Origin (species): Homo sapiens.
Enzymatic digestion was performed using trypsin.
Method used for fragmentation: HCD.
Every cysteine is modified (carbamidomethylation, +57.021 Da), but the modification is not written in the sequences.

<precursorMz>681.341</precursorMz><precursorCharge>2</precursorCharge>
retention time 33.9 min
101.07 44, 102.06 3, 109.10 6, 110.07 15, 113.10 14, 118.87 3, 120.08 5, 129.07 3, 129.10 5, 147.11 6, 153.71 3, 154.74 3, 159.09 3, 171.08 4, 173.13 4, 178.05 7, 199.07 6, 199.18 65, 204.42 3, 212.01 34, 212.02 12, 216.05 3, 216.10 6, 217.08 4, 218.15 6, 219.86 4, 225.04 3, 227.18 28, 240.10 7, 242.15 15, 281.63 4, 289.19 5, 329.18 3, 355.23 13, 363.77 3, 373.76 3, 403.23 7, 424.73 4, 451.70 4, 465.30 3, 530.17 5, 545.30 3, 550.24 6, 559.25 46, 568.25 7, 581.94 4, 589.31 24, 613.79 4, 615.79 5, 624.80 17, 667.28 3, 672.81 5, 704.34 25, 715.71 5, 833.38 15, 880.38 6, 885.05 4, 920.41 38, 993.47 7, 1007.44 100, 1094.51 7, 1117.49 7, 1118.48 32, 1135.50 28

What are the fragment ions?
147.11: y1 | 218.15: y2 | 289.19: y3 | 403.23: y4 | 589.31: y5 | 704.34: y6 | 833.38: y7 | 920.41: y8 | 1007.44: y9 | 1135.50: y10 | 568.25: y10^2 | 624.80: y11^2 | 227.18: b2 | 355.23: b3 | 129.10: y1-H2O | 451.70: y8-H2O^2 | 1117.49: y10-H2O | 1118.48: y10-NH3 | 559.25: y10-H2O^2 | 615.79: y11-H2O^2 | 199.18: a2 | 199.07: int SE-H2O | 216.10: int QS | 217.08: int SE | 242.15: int LQ | 329.18: int LQS | 101.07: immonium Q | 102.06: immonium E | 159.09: immonium W

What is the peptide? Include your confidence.
LLQSSEDWNAAK
Probability correct: 0.99

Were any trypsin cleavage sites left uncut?
No site was missed.